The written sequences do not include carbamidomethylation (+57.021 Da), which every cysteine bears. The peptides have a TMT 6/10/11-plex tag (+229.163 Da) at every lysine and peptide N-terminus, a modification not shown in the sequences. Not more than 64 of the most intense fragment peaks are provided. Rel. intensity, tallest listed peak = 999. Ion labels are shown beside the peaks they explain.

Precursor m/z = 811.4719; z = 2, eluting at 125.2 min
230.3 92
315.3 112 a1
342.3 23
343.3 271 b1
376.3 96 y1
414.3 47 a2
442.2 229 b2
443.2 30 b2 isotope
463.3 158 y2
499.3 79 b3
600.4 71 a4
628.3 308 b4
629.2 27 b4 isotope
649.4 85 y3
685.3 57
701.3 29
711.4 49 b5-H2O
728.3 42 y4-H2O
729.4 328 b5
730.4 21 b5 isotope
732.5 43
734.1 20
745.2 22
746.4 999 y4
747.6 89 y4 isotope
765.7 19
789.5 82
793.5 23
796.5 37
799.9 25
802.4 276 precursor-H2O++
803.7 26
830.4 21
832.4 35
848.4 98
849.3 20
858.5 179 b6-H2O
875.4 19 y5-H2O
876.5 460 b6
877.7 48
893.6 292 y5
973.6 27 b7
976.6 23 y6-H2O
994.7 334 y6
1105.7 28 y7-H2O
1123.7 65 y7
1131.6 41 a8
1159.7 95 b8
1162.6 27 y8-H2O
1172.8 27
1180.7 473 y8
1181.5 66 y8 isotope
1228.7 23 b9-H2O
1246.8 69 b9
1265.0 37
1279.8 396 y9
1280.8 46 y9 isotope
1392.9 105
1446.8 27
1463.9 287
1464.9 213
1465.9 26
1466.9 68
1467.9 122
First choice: LVGETFPWSK, probability 99%
Modifications: only the fixed ones
Formula: C72[13C]8H122N14[15N]2O19
Calculated mass: 1620.9281 Da
Precursor error: +0.7 ppm
Backbone bonds with an ion: 9 of 9
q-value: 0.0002
Protein's organism: Paratrimastix pyriformis
Residues whose order the peaks leave open: none

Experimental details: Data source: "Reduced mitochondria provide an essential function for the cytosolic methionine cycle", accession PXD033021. The sample comes from Paratrimastix pyriformis. Cleavage enzyme: trypsin. Data were collected with CID fragmentation on Orbitrap Fusion. Low-resolution MS/MS; allow 0.5 m/z on fragment masses.